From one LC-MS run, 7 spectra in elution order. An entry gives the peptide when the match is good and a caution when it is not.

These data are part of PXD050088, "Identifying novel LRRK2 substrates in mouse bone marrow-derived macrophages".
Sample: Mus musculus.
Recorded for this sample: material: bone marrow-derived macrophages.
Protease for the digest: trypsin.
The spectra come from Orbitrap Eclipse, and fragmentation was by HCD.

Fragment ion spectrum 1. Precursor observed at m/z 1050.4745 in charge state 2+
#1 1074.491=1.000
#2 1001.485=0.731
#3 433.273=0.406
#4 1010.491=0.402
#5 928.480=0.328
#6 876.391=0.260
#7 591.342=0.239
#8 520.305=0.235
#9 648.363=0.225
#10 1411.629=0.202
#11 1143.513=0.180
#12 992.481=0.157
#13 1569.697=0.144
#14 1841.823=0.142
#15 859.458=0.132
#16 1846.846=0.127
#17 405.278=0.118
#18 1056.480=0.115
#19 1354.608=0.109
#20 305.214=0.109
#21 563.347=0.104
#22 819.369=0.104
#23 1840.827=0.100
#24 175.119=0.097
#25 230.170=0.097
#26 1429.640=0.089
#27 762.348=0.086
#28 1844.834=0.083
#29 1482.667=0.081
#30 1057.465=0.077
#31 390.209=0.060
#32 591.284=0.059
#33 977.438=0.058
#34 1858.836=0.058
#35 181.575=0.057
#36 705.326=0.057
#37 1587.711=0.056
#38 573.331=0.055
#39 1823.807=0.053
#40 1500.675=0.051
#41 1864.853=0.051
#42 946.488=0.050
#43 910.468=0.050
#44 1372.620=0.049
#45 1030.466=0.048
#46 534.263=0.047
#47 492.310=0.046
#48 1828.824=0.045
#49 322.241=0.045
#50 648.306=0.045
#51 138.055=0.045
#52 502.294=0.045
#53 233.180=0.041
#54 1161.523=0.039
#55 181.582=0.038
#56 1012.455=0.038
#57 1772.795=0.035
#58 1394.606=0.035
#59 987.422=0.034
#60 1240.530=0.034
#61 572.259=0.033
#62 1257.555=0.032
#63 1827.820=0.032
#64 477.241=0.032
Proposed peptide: [TMTpro]-QSAGPNS[Phospho]PTGGGGGGGSGGTR - very strong, 99%
Modified residues: a TMTpro tag on the N-terminus and phosphorylation on S7
Error: -0.4 ppm
Share of listed intensity explained: 72%
Ions assigned:
175.119	y1 +R
390.209	y4 +GGT
477.241	y5 +S
534.263	y6 +G
591.284	y7 +G
648.306	y8 +G
705.326	y9 +G
762.348	y10 +G
819.369	y11 +G
876.391	y12 +G
977.438	y13 +T
1074.491	y14 +P
433.273	b1 +[TMTpro]-Q
520.305	b2 +S
591.342	b3 +A
648.363	b4 +G
859.458	b6 +PN
1056.480	y14-H2O
1057.465	y14-NH3
1143.513	y15-H3PO4
572.259	y15-H3PO4++
1257.555	y16-H3PO4
1354.608	y17-H3PO4
1411.629	y18-H3PO4
1482.667	y19-H3PO4
1569.697	y20-H3PO4
502.294	b2-H2O
573.331	b3-H2O
928.480	b7-H3PO4
405.278	a1
492.310	a2
563.347	a3
1001.485	prec-H3PO4++
305.214	cleaved tag

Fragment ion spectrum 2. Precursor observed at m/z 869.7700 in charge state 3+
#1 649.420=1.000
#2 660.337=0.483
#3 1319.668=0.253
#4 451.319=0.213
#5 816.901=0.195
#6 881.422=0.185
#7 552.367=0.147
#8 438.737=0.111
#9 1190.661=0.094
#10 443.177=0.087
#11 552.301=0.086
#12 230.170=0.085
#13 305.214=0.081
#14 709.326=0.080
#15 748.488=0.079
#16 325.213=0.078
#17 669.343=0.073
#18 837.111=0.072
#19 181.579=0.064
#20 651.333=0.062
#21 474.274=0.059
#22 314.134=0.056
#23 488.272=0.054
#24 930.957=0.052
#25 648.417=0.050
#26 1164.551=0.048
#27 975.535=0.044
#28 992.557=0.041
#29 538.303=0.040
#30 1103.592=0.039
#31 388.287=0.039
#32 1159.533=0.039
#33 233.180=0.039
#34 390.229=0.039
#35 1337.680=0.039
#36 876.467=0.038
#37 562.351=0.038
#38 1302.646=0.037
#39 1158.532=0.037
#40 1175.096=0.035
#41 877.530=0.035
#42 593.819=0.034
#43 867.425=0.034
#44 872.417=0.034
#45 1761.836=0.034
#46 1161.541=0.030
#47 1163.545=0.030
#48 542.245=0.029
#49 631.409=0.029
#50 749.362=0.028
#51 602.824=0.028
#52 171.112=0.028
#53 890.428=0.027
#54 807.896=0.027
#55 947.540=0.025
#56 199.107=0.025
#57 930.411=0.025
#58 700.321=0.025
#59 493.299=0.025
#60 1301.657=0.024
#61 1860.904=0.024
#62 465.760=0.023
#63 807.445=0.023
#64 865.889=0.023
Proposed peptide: [TMTpro]-SRC[Carbamidomethyl]VS[Phospho]VQTDPTDEVPTK[TMTpro] - very strong, 98%
Modified residues: a TMTpro tag on the N-terminus, carbamidomethylation on C3, phosphorylation on S5 and a TMTpro tag on K17
Error: -1.0 ppm
Share of listed intensity explained: 78%
Ions assigned:
451.319	y1 +K[TMTpro]
552.367	y2 +T
649.420	y3 +P
325.213	y3++
748.488	y4 +V
877.530	y5 +E
992.557	y6 +D
1190.661	y8 +PT
807.445	b4
709.326	b9++
865.889	b12++ +PTD
930.411	b13++ +E
631.409	y3-H2O
538.303	y7-H2O++
876.467	b5-H3PO4
438.737	b5-H3PO4++
975.535	b6-H3PO4
488.272	b6-H3PO4++
1103.592	b7-H3PO4
552.301	b7-H3PO4++
602.824	b8-H3PO4++
1319.668	b9-H3PO4
660.337	b9-H3PO4++
700.321	b9-H2O++
816.901	b12-H3PO4++
1761.836	b13-H3PO4
881.422	b13-H3PO4++
1860.904	b14-H3PO4
930.957	b14-H3PO4++
837.111	prec-H3PO4+++
171.112	int PT-CO
199.107	int PT
314.134	int TDP
443.177	int PTDE
542.245	int PTDEV
305.214	cleaved tag

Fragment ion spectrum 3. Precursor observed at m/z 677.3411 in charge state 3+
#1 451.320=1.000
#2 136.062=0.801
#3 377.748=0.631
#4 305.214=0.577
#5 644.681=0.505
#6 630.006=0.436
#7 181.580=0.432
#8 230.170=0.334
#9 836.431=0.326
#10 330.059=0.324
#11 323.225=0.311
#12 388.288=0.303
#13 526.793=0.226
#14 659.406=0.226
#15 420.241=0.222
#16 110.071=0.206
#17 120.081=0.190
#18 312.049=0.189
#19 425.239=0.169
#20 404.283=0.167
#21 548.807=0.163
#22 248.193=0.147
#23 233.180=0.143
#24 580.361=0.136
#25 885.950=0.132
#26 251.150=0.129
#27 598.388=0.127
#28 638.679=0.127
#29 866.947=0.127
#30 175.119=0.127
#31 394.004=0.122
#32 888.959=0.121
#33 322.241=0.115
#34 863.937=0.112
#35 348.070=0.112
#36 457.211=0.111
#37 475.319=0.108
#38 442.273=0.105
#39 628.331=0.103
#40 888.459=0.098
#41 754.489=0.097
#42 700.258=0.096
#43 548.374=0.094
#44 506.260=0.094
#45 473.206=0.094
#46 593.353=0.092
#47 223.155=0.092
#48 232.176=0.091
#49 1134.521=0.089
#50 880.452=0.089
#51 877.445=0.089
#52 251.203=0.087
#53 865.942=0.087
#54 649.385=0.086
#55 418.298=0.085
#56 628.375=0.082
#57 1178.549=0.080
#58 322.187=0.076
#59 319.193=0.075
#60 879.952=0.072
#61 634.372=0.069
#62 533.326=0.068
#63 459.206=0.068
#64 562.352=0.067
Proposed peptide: [TMTpro]-DITSDTS[Phospho]GDFRK[TMTpro] - weak, 60%; alternatively [TMTpro]-DITSDT[Phospho]SGDFRK[TMTpro] - weak, 40%
Positional isomers that this scan does not fully resolve.
Ions assigned, assuming the first:
451.320	y1 +K[TMTpro]
754.489	y3 +FR
377.748	y3++
420.241	b1 +[TMTpro]-D
533.326	b2 +I
634.372	b3 +T
836.431	b5 +SD
548.807	y7-H3PO4++
1178.549	b9-H3PO4
644.681	prec-H3PO4+++
120.081	imm. F
305.214	cleaved tag

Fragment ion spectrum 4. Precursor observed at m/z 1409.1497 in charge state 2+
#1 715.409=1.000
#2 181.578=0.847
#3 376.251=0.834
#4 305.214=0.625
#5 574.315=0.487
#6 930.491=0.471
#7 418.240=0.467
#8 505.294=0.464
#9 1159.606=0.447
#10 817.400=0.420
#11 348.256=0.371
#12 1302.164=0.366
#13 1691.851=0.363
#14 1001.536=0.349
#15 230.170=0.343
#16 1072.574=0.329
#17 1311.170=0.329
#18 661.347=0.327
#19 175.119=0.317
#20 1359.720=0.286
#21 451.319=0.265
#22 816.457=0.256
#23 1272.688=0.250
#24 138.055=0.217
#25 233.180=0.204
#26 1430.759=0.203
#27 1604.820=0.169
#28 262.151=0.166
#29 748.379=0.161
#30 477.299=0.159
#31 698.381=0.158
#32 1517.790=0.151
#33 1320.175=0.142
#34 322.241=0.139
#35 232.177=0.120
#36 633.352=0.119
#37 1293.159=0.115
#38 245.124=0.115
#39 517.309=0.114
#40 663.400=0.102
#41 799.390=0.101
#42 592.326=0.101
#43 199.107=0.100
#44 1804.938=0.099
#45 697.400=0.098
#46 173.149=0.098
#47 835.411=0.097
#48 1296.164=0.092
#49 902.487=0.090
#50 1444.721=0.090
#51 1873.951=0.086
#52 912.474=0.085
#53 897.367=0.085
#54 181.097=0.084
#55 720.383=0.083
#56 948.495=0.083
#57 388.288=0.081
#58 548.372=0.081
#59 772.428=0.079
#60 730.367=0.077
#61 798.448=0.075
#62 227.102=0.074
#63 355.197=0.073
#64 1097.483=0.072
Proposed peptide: [TMTpro]-AESS[Phospho]SSIS[Phospho]SSASLSAANTPTVGVSR - very weak, 30%; alternatively [TMTpro]-AESSS[Phospho]SIS[Phospho]SSASLSAANTPTVGVSR - very weak, 20%; alternatively [TMTpro]-AESS[Phospho]SS[Phospho]ISSSASLSAANTPTVGVSR - very weak, 15%; alternatively [TMTpro]-AESSS[Phospho]S[Phospho]ISSSASLSAANTPTVGVSR - very weak, 10%
Positional isomers that this scan does not fully resolve.
Ions assigned, assuming the first:
175.119	y1 +R
262.151	y2 +S
418.240	y4 +GV
517.309	y5 +V
715.409	y7 +PT
816.457	y8 +T
930.491	y9 +N
1001.536	y10 +A
1072.574	y11 +A
1159.606	y12 +S
1272.688	y13 +L
1359.720	y14 +S
1430.759	y15 +A
1517.790	y16 +S
1604.820	y17 +S
376.251	b1 +[TMTpro]-A
505.294	b2 +E
592.326	b3 +S
245.124	y2-NH3
697.400	y7-H2O
698.381	y7-NH3
798.448	y8-H2O
1873.951	y20-H3PO4
574.315	b3-H2O
661.347	b4-H3PO4
748.379	b5-H3PO4
835.411	b6-H3PO4
948.495	b7-H3PO4
348.256	a1
477.299	a2
181.097	int TP-H2O
199.107	int TP
355.197	int PTVG
305.214	cleaved tag

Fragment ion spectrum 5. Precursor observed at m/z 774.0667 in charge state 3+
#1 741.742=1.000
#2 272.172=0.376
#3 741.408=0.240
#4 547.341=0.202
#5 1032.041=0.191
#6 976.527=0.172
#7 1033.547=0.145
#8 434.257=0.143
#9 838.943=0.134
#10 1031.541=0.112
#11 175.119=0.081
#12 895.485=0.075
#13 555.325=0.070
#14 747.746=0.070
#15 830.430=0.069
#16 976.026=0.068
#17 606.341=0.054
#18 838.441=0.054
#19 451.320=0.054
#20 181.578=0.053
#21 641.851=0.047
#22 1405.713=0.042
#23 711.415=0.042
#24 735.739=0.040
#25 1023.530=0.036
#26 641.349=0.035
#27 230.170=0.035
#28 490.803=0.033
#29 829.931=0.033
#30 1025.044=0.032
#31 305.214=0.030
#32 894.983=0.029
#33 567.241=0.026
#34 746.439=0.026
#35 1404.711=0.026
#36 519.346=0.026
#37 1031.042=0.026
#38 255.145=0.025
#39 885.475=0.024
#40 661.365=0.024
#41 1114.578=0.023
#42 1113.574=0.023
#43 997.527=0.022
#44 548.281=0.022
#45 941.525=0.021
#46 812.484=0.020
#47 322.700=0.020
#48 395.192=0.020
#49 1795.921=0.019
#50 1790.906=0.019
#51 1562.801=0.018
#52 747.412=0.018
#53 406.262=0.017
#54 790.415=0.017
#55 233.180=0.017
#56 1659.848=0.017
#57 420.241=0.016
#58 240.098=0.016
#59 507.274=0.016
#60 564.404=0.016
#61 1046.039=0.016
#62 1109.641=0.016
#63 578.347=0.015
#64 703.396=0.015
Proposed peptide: [TMTpro]-ELPPAEGDELRGLSLS[Phospho]PR - strong, 95%; alternatively [TMTpro]-ELPPAEGDELRGLS[Phospho]LSPR - very weak, 5%
Positional isomers that this scan does not fully resolve.
Modified residues: a TMTpro tag on the N-terminus and phosphorylation on S16
Error: -0.6 ppm
Share of listed intensity explained: 38%
Ions assigned, assuming the first:
175.119	y1 +R
272.172	y2 +P
434.257	b1 +[TMTpro]-E
547.341	b2 +L
812.484	b5 +PPA
941.525	b6 +E
1113.574	b8 +GD
255.145	y2-NH3
711.415	y7-H3PO4
490.803	y9-H3PO4++
1109.641	y10-H3PO4
555.325	y10-H3PO4++
641.349	y12-H3PO4++
838.441	y16-H3PO4++
894.983	y17-H3PO4++
976.026	b16-H3PO4++
406.262	a1
519.346	a2
741.408	prec-H3PO4+++
395.192	int PPAE
567.241	int PPAEGD
305.214	cleaved tag
641.851	y12-H3PO4++ iso1
1114.578	b8 iso1

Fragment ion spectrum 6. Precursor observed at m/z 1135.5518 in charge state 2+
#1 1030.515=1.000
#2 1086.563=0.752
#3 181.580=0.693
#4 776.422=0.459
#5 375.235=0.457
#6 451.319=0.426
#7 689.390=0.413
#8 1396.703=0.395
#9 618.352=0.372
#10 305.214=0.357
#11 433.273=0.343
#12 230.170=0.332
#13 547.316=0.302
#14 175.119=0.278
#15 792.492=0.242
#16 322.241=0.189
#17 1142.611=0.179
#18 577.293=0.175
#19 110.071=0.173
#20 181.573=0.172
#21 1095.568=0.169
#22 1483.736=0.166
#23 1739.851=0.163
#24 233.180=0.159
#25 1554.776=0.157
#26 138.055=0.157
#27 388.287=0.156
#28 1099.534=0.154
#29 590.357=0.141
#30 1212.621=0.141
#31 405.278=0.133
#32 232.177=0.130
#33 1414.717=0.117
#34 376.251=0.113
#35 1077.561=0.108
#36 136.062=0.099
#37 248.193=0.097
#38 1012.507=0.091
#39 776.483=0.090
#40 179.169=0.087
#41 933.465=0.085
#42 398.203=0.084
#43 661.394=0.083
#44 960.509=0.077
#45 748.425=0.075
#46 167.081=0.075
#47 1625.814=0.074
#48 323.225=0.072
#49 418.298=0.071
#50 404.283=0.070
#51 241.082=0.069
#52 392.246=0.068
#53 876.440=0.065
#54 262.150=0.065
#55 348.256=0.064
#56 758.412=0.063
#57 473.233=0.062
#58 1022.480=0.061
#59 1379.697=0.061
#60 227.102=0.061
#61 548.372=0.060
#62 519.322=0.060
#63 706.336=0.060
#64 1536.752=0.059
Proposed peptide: [TMTpro]-QNAASPSLS[Phospho]PGGLESDLSR - very strong, 99%
Modified residues: a TMTpro tag on the N-terminus and phosphorylation on S9
Error: -1.0 ppm
Share of listed intensity explained: 62%
Ions assigned:
175.119	y1 +R
262.150	y2 +S
375.235	y3 +L
577.293	y5 +SD
706.336	y6 +E
876.440	y8 +GL
933.465	y9 +G
1030.515	y10 +P
433.273	b1 +[TMTpro]-Q
547.316	b2 +N
618.352	b3 +A
689.390	b4 +A
776.422	b5 +S
960.509	b7 +PS
473.233	y4-NH3
1012.507	y10-H2O
1099.534	y11-H3PO4
1212.621	y12-H3PO4
1396.703	y14-H3PO4
1483.736	y15-H3PO4
1554.776	y16-H3PO4
1625.814	y17-H3PO4
1739.851	y18-H3PO4
758.412	b5-H2O
1142.611	b9-H3PO4
405.278	a1
519.322	a2
590.357	a3
661.394	a4
748.425	a5
1086.563	prec-H3PO4++
305.214	cleaved tag

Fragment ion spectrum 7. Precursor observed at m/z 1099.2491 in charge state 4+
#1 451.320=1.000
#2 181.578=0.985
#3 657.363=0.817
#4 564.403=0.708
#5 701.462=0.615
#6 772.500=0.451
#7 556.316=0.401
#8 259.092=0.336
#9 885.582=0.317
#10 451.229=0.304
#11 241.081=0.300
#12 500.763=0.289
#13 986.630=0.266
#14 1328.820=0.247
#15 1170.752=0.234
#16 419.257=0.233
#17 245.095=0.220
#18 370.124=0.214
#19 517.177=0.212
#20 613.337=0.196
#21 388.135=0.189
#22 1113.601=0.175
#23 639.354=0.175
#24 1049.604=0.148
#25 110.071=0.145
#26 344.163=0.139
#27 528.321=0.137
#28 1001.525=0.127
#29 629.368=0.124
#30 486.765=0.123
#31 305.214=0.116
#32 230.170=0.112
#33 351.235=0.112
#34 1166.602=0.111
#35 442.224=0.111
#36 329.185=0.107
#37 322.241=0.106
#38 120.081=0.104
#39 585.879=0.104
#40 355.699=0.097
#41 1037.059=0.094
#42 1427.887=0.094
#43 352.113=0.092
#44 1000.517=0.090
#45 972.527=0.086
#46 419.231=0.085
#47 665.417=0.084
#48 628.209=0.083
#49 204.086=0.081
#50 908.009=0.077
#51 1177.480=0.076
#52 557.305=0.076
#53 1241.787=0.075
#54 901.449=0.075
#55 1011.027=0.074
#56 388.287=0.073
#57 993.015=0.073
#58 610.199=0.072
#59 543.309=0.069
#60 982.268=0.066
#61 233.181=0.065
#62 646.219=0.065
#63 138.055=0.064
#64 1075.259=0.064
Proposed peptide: [TMTpro]-NHTPM[Oxidation]VINS[Phospho]DT[Phospho]DEEEEEEEEEVSAALTLAHLK[TMTpro] - very strong, 99%
Modified residues: a TMTpro tag on the N-terminus, oxidation on M5, phosphorylation on S9, phosphorylation on T11 and a TMTpro tag on K32
Error: -1.3 ppm
Share of listed intensity explained: 75%
Ions assigned:
451.320	y1 +K[TMTpro]
564.403	y2 +L
701.462	y3 +H
351.235	y3++
772.500	y4 +A
885.582	y5 +L
986.630	y6 +T
1170.752	y8 +AL
585.879	y8++
1241.787	y9 +A
1328.820	y10 +S
1427.887	y11 +V
908.009	y14++ +EEE
972.527	y15++ +E
1037.059	y16++ +E
419.257	b1 +[TMTpro]-N
556.316	b2 +H
657.363	b3 +T
329.185	b3++
901.449	b5 +PM[Oxidation]
451.229	b5++
1000.517	b6 +V
500.763	b6++
1113.601	b7 +I
557.305	b7++
639.354	b3-H2O
442.224	b5-H2O++
1049.604	b7-CH4SO
528.321	a2
629.368	a3
241.081	int EE-H2O
245.095	int PM[Oxidation]
259.092	int EE
344.163	int PM[Oxidation]V
370.124	int EEE-H2O
388.135	int EEE
517.177	int EEEE
110.071	imm. H
305.214	cleaved tag